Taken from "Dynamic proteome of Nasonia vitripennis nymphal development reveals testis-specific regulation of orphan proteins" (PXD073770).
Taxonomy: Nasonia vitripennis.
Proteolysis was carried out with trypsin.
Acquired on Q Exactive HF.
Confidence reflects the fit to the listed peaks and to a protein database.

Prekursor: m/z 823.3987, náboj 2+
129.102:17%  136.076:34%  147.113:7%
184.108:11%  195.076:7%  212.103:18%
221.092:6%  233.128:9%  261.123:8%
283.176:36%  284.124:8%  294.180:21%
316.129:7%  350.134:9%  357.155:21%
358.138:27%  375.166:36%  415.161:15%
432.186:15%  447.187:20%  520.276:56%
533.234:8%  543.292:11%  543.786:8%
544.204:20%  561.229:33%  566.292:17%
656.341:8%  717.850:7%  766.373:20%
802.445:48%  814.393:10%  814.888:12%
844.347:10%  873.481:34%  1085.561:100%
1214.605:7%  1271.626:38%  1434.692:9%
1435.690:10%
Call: NPYGEPDAPGKPEFK (99%)
Mods: none | Calculated mass: 1644.7784 Da | Mass error: +2.7 ppm | Matched intensity: 97% | Bonds covered: 10 of 14 | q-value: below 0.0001 | Precursor neutral mass: 1644.783 Da | Order taken from the database: P6-D7, P9-K11, P12-E13
Peak identities: [(147.113, "y(1)"), (294.180, "y(2)"), (520.276, "y(4)"), (802.445, "y(7)"), (873.481, "y(8)"), (1085.561, "y(10)"), (1214.605, "y(11)"), (1271.626, "y(12)"), (1434.692, "y(13)"), (717.850, "y(13)²⁺"), (766.373, "y(14)²⁺"), (212.103, "b(2)"), (375.166, "b(3)"), (432.186, "b(4)"), (561.229, "b(5)"), (844.347, "b(8)"), (129.102, "y(1)-H2O"), (195.076, "b(2)-NH3"), (357.155, "b(3)-H2O"), (358.138, "b(3)-NH3"), (415.161, "b(4)-NH3"), (544.204, "b(5)-NH3"), (184.108, "a(2)"), (533.234, "a(5)"), (814.393, "p-H2O²⁺"), (814.888, "p-NH3²⁺"), (221.092, "int. YG"), (233.128, "int. PY-CO"), (261.123, "int. PY"), (283.176, "int. PGK"), (284.124, "int. GEP"), (350.134, "int. YGE"), (447.187, "int. PYGE"), (566.292, "int. PDAPGK"), (656.341, "int. PGKPEF"), (136.076, "Y immonium"), (1435.690, "y(13) M+1")]